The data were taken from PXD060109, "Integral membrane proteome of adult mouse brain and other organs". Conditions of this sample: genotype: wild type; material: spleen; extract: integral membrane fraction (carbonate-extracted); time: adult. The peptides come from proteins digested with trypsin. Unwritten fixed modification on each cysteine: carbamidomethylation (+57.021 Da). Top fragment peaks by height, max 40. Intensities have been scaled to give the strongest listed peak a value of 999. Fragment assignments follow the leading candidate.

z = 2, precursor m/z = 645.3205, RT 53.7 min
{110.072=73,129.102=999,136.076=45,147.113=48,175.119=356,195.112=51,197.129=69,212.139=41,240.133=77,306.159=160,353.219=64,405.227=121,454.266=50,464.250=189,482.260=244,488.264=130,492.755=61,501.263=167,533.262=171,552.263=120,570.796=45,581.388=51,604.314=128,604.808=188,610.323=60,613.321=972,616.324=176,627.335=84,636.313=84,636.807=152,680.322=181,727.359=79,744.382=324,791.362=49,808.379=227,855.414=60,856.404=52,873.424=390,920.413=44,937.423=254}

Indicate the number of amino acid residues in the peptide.
10 residues in total.

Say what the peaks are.
175.119  y1
306.159  y2
405.227  y3
552.263  y4
680.322  y5
808.379  y6
937.423  y7
533.262  y8²⁺
353.219  b3
482.260  b4
610.323  b5
488.264  y4-CH4SO
616.324  y5-CH4SO
744.382  y6-CH4SO
791.362  y6-NH3
873.424  y7-CH4SO
501.263  y8-CH4SO²⁺
464.250  b4-H2O
197.129  a2
454.266  a4
613.321  prec-CH4SO²⁺
636.313  prec-H2O²⁺
636.807  prec-NH3²⁺

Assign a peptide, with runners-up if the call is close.
[-17.0265]-QLKEQQM[+15.9949]VMR
How sure: 0.99

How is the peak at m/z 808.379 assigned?
The peak at m/z 808.379 belongs to y6, i.e. the last 6 residues (QQMVMR), charge 1+.

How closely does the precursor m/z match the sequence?
We calculate m/z 645.3207, so the error is -0.3 ppm.

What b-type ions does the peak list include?
b3, b4 and b5.